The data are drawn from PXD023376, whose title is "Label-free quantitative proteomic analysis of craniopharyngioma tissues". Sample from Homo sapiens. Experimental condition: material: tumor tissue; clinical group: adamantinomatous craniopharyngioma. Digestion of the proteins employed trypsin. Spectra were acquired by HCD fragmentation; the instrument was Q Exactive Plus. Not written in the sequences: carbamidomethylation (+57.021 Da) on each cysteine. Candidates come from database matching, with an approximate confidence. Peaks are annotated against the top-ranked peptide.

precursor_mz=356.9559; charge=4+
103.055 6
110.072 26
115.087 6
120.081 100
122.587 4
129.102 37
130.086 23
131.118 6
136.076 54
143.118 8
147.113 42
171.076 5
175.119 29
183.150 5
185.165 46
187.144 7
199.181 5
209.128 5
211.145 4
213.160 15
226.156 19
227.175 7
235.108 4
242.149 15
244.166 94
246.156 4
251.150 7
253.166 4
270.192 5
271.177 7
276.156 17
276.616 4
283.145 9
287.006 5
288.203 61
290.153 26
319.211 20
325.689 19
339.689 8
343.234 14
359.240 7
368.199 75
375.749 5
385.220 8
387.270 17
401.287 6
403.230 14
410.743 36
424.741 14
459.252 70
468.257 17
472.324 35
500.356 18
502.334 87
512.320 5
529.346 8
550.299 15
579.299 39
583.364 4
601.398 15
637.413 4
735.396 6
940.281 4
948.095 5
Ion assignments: {"imm(H)": 110.072, "imm(F)": 120.081, "y2++": 122.587, "y1-H2O": 129.102, "y1-NH3": 130.086, "y1": 147.113, "y2-H2O": 226.156, "internal-SF": 235.108, "y2": 244.166, "b2-NH3": 253.166, "b2": 270.192, "b5++": 290.153, "b6++": 339.689, "y3": 343.234, "b7++": 368.199, "b3": 385.220, "b8++": 424.741, "b9-H2O++": 459.252, "b9++": 468.257, "b5": 579.299, "b7": 735.396}
Peptide: LRN(deam)GHVGISFVPK, probability 0.90
Modified residues: deamidation on N3 | Mass error: +0.6 ppm | Backbone bonds with an ion: 10 of 12 | From protein: Filamin-A (FLNA, P21333) | Residues: 2002-2014 | Order not shown by the fragments: L1-R2, G4-H5